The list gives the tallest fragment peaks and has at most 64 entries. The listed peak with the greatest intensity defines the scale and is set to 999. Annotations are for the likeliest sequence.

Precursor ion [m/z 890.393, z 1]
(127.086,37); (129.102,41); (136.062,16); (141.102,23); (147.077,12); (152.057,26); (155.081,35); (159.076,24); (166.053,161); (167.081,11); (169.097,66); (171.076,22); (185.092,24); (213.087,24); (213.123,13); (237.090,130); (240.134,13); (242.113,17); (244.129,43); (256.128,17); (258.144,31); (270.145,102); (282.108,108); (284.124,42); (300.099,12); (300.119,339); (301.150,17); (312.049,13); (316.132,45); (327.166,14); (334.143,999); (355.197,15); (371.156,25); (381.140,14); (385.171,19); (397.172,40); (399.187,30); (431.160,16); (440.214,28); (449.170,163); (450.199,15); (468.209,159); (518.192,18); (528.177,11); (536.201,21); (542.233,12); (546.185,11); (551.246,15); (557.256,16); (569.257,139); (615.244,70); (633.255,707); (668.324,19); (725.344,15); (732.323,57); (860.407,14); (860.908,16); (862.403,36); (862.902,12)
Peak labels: y1 +M[Oxidation] (166.053), y2 +A (237.090), y3 +P (334.143), y4 +D (449.170), y5 +S (536.201), y6 +P (633.255), y7 +V (732.323), b2 +SA (159.076), b3 +V (258.144), b4 +P (355.197), b6 +SD (557.256), b8 +PA (725.344), y3-CH4SO (270.145), y3-H2O (316.132), y4-CH4SO (385.171), y4-H2O (431.160), y5-H2O (518.192), y6-CH4SO (569.257), y6-H2O (615.244), y7-CH4SO (668.324), int(PA-CO) (141.102), int(PS-H2O) (167.081), int(PA) (169.097), int(PS) (185.092), int(DP) (213.087), int(PSD-H2O) (282.108), int(DPA) (284.124), int(PSD) (300.119), int(SDPA) (371.156), int(PSDP) (397.172), int(VPSD) (399.187), int(PSDPA) (468.209)
Plausible peptides:
- SAVPSDPAM[Oxidation] - 0.99
Modifications: oxidation on M9 | Molecular formula: C36H59N9O15S | Calculated monoisotopic mass: 889.3851 Da | Explained intensity: 87% | Cleavages seen: 7 of 8 | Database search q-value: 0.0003 | Protein: Huntingtin (HTT, P42858) | Location: 538-546 | Species: Homo sapiens | Observed mass: 889.386 Da | Order taken from the database: S1-A2

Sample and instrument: Sample species: Homo sapiens. Recorded for this sample: extract: HLA-I bound peptides (immunoprecipitation). Prep note: protease digestion skipped. The measurements used Orbitrap Fusion Lumos as the mass spectrometer and HCD for fragmentation.